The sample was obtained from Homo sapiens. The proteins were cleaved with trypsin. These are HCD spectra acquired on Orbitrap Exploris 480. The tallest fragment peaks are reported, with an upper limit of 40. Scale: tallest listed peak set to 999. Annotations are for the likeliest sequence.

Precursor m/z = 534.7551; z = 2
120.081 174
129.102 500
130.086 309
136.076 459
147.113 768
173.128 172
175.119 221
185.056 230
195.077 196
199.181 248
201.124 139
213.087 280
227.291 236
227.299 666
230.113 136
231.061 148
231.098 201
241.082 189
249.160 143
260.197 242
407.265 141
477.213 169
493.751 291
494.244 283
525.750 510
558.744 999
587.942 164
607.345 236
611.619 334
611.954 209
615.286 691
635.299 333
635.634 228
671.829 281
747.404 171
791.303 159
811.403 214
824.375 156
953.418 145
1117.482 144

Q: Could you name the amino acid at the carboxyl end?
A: K, lysine.

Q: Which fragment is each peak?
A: 120.081 imm(F); 129.102 y1-H2O+; 130.086 y1-NH3+; 147.113 y1+; 230.113 a2+; 241.082 b2-NH3+; 260.197 y2+; 407.265 y3+; 525.750 prec-H2O++; 607.345 y5+; 747.404 y7-CH4SO+; 791.303 b7-H2O+; 811.403 y7+

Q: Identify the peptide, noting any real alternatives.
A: QEGM(ox)EAFLK
How sure: 99%
Other contenders: none